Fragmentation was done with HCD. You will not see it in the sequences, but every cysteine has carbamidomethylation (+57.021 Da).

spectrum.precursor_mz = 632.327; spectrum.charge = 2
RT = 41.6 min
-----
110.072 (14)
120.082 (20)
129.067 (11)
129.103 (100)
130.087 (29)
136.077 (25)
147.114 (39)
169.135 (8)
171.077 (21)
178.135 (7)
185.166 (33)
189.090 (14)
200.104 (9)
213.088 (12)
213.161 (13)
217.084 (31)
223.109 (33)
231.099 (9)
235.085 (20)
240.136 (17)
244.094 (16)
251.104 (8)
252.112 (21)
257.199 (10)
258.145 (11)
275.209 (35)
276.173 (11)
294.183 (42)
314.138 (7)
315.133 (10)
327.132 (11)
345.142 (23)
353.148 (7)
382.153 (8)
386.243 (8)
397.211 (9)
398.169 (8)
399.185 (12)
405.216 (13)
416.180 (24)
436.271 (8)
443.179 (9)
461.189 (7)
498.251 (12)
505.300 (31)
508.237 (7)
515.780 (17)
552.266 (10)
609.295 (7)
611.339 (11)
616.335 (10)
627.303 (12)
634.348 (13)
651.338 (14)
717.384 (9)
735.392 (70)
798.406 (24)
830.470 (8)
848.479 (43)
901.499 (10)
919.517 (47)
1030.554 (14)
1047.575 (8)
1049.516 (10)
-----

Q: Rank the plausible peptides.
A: TDQALTETEKK
Estimated confidence: high

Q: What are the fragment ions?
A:
m/z 147.114: y1
m/z 275.209: y2
m/z 505.300: y4
m/z 634.348: y5
m/z 735.392: y6
m/z 848.479: y7
m/z 919.517: y8
m/z 1047.575: y9
m/z 217.084: b2
m/z 345.142: b3
m/z 416.180: b4
m/z 129.103: y1-H2O
m/z 130.087: y1-NH3
m/z 257.199: y2-H2O
m/z 386.243: y3-H2O
m/z 616.335: y5-H2O
m/z 717.384: y6-H2O
m/z 830.470: y7-H2O
m/z 901.499: y8-H2O
m/z 1030.554: y9-NH3
m/z 515.780: y9-NH3 2+
m/z 327.132: b3-H2O
m/z 398.169: b4-H2O
m/z 189.090: a2
m/z 200.104: internal QA
m/z 213.088: internal TE-H2O
m/z 231.099: internal TE
m/z 240.136: internal EK-H2O
m/z 244.094: internal DQ
m/z 258.145: internal EK
m/z 315.133: internal DQA
m/z 461.189: internal TETE

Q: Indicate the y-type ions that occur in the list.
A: y1, y2, y4, y5, y6, y7, y8 and y9.